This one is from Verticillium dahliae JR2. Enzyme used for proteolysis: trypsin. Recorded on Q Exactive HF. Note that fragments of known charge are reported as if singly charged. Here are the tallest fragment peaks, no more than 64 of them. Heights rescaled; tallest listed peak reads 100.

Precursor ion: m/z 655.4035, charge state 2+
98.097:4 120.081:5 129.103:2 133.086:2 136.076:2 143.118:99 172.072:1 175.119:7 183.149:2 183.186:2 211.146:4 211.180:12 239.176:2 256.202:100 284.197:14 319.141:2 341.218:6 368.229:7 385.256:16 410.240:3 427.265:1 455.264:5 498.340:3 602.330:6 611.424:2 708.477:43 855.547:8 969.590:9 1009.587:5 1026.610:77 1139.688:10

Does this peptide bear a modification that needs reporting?
Yes - carbamidomethylation on the N-terminus.

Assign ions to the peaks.
120.081 imm(F)
143.118 a(1)
172.072 int(GN)
175.119 y(1)
183.149 int(PL-CO)
211.146 int(PL)
256.202 a(2)
284.197 b(2)
319.141 int(GNF)
341.218 b(3)
368.229 y(3)-NH3
385.256 y(3)
427.265 a(4)
455.264 b(4)
498.340 y(4)
602.330 b(5)
611.424 y(5)
708.477 y(6)
855.547 y(7)
969.590 y(8)
1009.587 y(9)-NH3
1026.610 y(9)
1139.688 y(10)

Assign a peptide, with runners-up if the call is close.
(+57.02)-LIGNFPLLPLR, 85%

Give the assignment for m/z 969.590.
m/z 969.590: y(8), the last 8 residues (NFPLLPLR), charge 1+.

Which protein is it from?
Actin-related protein 2/3 complex subunit 3 (BJF96_g3991, A0A2J8C6L9), residues 17 to 27.

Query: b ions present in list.
b2, b3, b4 and b5.

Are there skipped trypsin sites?
There are none.